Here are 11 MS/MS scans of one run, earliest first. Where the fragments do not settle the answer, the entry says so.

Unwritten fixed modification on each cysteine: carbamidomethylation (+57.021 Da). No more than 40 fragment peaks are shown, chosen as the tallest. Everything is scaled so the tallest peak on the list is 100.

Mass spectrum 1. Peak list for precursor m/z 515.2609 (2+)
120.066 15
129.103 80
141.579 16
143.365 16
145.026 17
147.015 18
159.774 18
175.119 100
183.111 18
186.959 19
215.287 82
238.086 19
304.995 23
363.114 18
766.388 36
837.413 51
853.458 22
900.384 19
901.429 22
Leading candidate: KAM(+15.99)EELHR
Certainty: 0.90
Could also be: none close
Formula: C42H72N14O14S; Calculated monoisotopic mass: 1028.5073 Da; Matched intensity: 29%; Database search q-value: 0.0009; Species: Mycobacterium tuberculosis
Ions assigned:
120.066 15 unassigned
129.103 80 unassigned
141.579 16 unassigned
143.365 16 unassigned
145.026 17 unassigned
147.015 18 unassigned
159.774 18 unassigned
175.119 100 y1+
183.111 18 b2-NH3+
186.959 19 unassigned
215.287 82 unassigned
238.086 19 unassigned
304.995 23 unassigned
363.114 18 unassigned
766.388 36 y6-CH4SO+
837.413 51 unassigned
853.458 22 unassigned
900.384 19 unassigned
901.429 22 y7+

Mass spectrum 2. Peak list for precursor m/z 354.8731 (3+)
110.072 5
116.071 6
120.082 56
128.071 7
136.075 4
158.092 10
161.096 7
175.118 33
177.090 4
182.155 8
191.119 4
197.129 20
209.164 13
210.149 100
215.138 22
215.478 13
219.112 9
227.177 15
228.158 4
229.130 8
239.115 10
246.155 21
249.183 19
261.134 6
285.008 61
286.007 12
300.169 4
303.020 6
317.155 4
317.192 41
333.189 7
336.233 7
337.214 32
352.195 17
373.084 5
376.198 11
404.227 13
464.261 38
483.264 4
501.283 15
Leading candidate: THLPIPSAAR
Certainty: 0.99
Could also be: none close
Formula: C47H79N15O13; Calculated monoisotopic mass: 1061.5982 Da; Matched intensity: 27%; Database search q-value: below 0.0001; Species: Mycobacterium tuberculosis
Ions assigned:
110.072 5 immonium H
116.071 6 unassigned
120.082 56 unassigned
128.071 7 unassigned
136.075 4 unassigned
158.092 10 y1-NH3+
161.096 7 unassigned
175.118 33 y1+
177.090 4 unassigned
182.155 8 unassigned
191.119 4 unassigned
197.129 20 unassigned
209.164 13 unassigned
210.149 100 unassigned
215.138 22 unassigned
215.478 13 unassigned
219.112 9 unassigned
227.177 15 unassigned
228.158 4 unassigned
229.130 8 y2-NH3+
239.115 10 b2+
246.155 21 y2+
249.183 19 unassigned
261.134 6 unassigned
285.008 61 unassigned
286.007 12 unassigned
300.169 4 y3-NH3+
303.020 6 unassigned
317.155 4 unassigned
317.192 41 y3+
333.189 7 unassigned
336.233 7 unassigned
337.214 32 unassigned
352.195 17 b3+
373.084 5 unassigned
376.198 11 unassigned
404.227 13 y4+
464.261 38 unassigned
483.264 4 y5-H2O+
501.283 15 y5+

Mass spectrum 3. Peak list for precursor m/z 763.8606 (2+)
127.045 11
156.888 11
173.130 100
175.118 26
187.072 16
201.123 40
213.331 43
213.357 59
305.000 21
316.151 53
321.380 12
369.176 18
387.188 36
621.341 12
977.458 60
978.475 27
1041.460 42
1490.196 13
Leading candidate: TVDAVGTM(+15.99)DEVFAR
Certainty: 0.90
Could also be: none close
Formula: C64H103N17O24S; Calculated monoisotopic mass: 1525.7083 Da; Matched intensity: 57%; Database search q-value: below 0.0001; Species: Mycobacterium tuberculosis
Ions assigned:
127.045 11 unassigned
156.888 11 unassigned
173.130 100 a2+
175.118 26 y1+
187.072 16 int DA
201.123 40 b2+
213.331 43 unassigned
213.357 59 unassigned
305.000 21 unassigned
316.151 53 b3+
321.380 12 unassigned
369.176 18 b4-H2O+
387.188 36 b4+
621.341 12 y5+
977.458 60 unassigned
978.475 27 unassigned
1041.460 42 y9+
1490.196 13 unassigned

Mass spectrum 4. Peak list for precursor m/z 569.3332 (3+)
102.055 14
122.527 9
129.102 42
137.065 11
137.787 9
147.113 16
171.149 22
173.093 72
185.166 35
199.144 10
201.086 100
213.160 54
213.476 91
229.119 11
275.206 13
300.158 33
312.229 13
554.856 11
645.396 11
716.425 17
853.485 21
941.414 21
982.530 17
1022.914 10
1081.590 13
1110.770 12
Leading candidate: AEVLVLVEHAEGALKK
Certainty: 0.99
Could also be: none close
Formula: C77H132N20O23; Calculated monoisotopic mass: 1704.9774 Da; Matched intensity: 65%; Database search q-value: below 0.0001; Species: Mycobacterium tuberculosis
Ions assigned:
102.055 14 immonium E
122.527 9 unassigned
129.102 42 y1-H2O+
137.065 11 unassigned
137.787 9 unassigned
147.113 16 y1+
171.149 22 unassigned
173.093 72 a2+
185.166 35 unassigned
199.144 10 unassigned
201.086 100 b2+
213.160 54 int VL
213.476 91 unassigned
229.119 11 int EV
275.206 13 y2+
300.158 33 b3+
312.229 13 int VLV
554.856 11 unassigned
645.396 11 y6+
716.425 17 y7+
853.485 21 y8+
941.414 21 unassigned
982.530 17 y9+
1022.914 10 unassigned
1081.590 13 y10+
1110.770 12 unassigned

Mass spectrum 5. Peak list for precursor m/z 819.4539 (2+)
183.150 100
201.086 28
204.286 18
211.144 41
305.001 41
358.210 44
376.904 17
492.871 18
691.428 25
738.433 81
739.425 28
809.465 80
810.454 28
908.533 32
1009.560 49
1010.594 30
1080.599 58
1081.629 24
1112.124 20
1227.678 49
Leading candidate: AEPIFATVAPGVAAAPR
Certainty: 0.90
Could also be: none close
Formula: C75H120N20O21; Calculated monoisotopic mass: 1636.8937 Da; Matched intensity: 73%; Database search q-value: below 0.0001; Species: Mycobacterium tuberculosis
Ions assigned:
183.150 100 int PI-CO
201.086 28 b2+
204.286 18 unassigned
211.144 41 int PI
305.001 41 unassigned
358.210 44 int PIF
376.904 17 unassigned
492.871 18 unassigned
691.428 25 unassigned
738.433 81 y8+
739.425 28 unassigned
809.465 80 y9+
810.454 28 precursor-H2O++
908.533 32 y10+
1009.560 49 y11+
1010.594 30 unassigned
1080.599 58 y12+
1081.629 24 unassigned
1112.124 20 unassigned
1227.678 49 y13+

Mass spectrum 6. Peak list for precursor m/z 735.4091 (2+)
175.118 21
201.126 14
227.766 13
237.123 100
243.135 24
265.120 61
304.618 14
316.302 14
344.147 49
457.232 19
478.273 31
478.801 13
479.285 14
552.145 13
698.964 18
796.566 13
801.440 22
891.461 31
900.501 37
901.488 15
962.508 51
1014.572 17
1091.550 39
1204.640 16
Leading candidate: IDDIIVFHQLTR
Certainty: 0.90
Could also be: none close
Formula: C67H108N18O19; Calculated monoisotopic mass: 1468.8038 Da; Matched intensity: 25%; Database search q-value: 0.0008; Species: Mycobacterium tuberculosis
Ions assigned:
175.118 21 y1+
201.126 14 a2+
227.766 13 unassigned
237.123 100 unassigned
243.135 24 unassigned
265.120 61 unassigned
304.618 14 unassigned
316.302 14 unassigned
344.147 49 b3+
457.232 19 b4+
478.273 31 unassigned
478.801 13 unassigned
479.285 14 unassigned
552.145 13 unassigned
698.964 18 unassigned
796.566 13 unassigned
801.440 22 y6+
891.461 31 unassigned
900.501 37 y7+
901.488 15 unassigned
962.508 51 unassigned
1014.572 17 unassigned
1091.550 39 unassigned
1204.640 16 unassigned

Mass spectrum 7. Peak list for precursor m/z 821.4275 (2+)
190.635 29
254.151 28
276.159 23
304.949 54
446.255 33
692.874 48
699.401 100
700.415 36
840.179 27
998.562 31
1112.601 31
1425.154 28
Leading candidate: (-17.03)-QIAFNSGLEPGVVAEK
Certainty: 0.90
Could also be: none close
Formula: C74H116N18O24; Calculated monoisotopic mass: 1640.8410 Da; Matched intensity: 46%; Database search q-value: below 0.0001; Species: Mycobacterium tuberculosis
Ions assigned:
190.635 29 unassigned
254.151 28 int PGV
276.159 23 y2+
304.949 54 unassigned
446.255 33 y4+
692.874 48 unassigned
699.401 100 y7+
700.415 36 unassigned
840.179 27 unassigned
998.562 31 y10+
1112.601 31 unassigned
1425.154 28 unassigned

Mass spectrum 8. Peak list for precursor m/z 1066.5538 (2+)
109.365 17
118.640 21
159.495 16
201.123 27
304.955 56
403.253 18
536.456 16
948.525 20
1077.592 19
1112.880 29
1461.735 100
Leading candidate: SILSQAAPTADEVNAVFSGVR
Certainty: 0.60
Could also be: another sequence or form (prob. 0.40)
Ions assigned:
109.365 17 unassigned
118.640 21 unassigned
159.495 16 unassigned
201.123 27 b2+
304.955 56 unassigned
403.253 18 unassigned
536.456 16 unassigned
948.525 20 y9+
1077.592 19 unassigned
1112.880 29 unassigned
1461.735 100 y14+

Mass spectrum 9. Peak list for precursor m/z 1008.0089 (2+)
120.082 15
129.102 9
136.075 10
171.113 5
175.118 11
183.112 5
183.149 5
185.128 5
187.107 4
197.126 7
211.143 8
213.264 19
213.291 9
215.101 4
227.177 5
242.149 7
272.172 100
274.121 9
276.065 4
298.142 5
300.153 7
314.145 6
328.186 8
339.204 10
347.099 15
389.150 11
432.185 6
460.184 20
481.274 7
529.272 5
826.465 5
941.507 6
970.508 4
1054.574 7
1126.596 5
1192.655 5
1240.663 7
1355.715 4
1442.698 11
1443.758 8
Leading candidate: ICDAISDSVLDALLAADPR
Certainty: 0.99
Could also be: none close
Formula: C85H143N23O31S; Calculated monoisotopic mass: 2014.0041 Da; Matched intensity: 56%; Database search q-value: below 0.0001; Species: Mycobacterium tuberculosis
Ions assigned:
120.082 15 unassigned
129.102 9 unassigned
136.075 10 unassigned
171.113 5 unassigned
175.118 11 y1+
183.112 5 unassigned
183.149 5 unassigned
185.128 5 int AI
187.107 4 int SV
197.126 7 unassigned
211.143 8 unassigned
213.264 19 unassigned
213.291 9 unassigned
215.101 4 unassigned
227.177 5 int LL
242.149 7 unassigned
272.172 100 y2+
274.121 9 b2+
276.065 4 int CD
298.142 5 unassigned
300.153 7 int DAI
314.145 6 unassigned
328.186 8 int VLD
339.204 10 unassigned
347.099 15 int CDA
389.150 11 b3+
432.185 6 unassigned
460.184 20 b4+
481.274 7 unassigned
529.272 5 y5+
826.465 5 y8+
941.507 6 y9+
970.508 4 unassigned
1054.574 7 y10+
1126.596 5 unassigned
1192.655 5 unassigned
1240.663 7 unassigned
1355.715 4 y13+
1442.698 11 unassigned
1443.758 8 unassigned

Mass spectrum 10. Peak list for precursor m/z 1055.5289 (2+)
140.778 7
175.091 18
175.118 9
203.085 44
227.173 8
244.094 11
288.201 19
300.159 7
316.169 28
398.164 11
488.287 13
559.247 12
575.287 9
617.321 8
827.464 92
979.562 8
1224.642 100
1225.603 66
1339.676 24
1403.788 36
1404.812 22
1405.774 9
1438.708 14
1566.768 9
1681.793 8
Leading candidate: AMILDGAVDPNADPIEAELR
Certainty: 0.99
Could also be: none close
Formula: C90H148N24O32S; Calculated monoisotopic mass: 2109.0412 Da; Matched intensity: 48%; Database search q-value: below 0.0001; Species: Mycobacterium tuberculosis
Ions assigned:
140.778 7 unassigned
175.091 18 a2+
175.118 9 y1+
203.085 44 b2+
227.173 8 int IL
244.094 11 unassigned
288.201 19 y2+
300.159 7 unassigned
316.169 28 b3+
398.164 11 int DPNA
488.287 13 y4+
559.247 12 unassigned
575.287 9 unassigned
617.321 8 y5+
827.464 92 y7+
979.562 8 unassigned
1224.642 100 unassigned
1225.603 66 unassigned
1339.676 24 unassigned
1403.788 36 unassigned
1404.812 22 unassigned
1405.774 9 unassigned
1438.708 14 y13+
1566.768 9 y15+
1681.793 8 y16+

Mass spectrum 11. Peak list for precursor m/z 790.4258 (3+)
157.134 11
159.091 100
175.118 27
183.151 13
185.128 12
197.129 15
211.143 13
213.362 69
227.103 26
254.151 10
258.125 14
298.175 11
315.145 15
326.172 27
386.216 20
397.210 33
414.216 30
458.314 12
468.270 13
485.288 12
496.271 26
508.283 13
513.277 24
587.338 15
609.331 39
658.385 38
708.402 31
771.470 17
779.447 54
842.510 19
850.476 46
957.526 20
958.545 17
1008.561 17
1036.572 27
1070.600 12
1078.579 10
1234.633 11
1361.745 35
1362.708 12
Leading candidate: VGAWVPLGEVPEVWAAVTSVFR
Certainty: 0.99
Could also be: none close
Formula: C113H169N27O29; Calculated monoisotopic mass: 2368.2580 Da; Matched intensity: 65%; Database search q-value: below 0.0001; Species: Mycobacterium tuberculosis
Ions assigned:
157.134 11 unassigned
159.091 100 immonium W
175.118 27 y1+
183.151 13 unassigned
185.128 12 unassigned
197.129 15 int VP
211.143 13 int PL
213.362 69 unassigned
227.103 26 int PE
254.151 10 unassigned
258.125 14 int AW
298.175 11 unassigned
315.145 15 int GAW
326.172 27 int EVP
386.216 20 a4+
397.210 33 int PLGE
414.216 30 b4+
458.314 12 unassigned
468.270 13 unassigned
485.288 12 a5+
496.271 26 unassigned
508.283 13 y4+
513.277 24 b5+
587.338 15 unassigned
609.331 39 y5+
658.385 38 unassigned
708.402 31 y6+
771.470 17 unassigned
779.447 54 y7+
842.510 19 unassigned
850.476 46 y8+
957.526 20 unassigned
958.545 17 unassigned
1008.561 17 b10+
1036.572 27 y9+
1070.600 12 unassigned
1078.579 10 unassigned
1234.633 11 b12+
1361.745 35 y12+
1362.708 12 unassigned

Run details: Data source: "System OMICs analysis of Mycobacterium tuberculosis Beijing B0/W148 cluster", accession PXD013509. Organism(s): Mycobacterium tuberculosis. Proteogenomic and multi-omics characterisation of Mycobacterium tuberculosis strain RUS_B0, a representative of the Beijing B0/W148 cluster, compared with reference strain H37Rv. Label-free proteomics of cultured cells was combined with genome and RNA-seq data to find expression differences, correct gene start sites and identify new genes; the H37Rv proteome came from a separate dataset. The sample: material: cells; medium: Middlebrook 7H9 with OADC; extract: whole-cell lysate, in-gel trypsin digest. The protein sample was treated with trypsin for digestion. Mass spectrometer used: Q Exactive.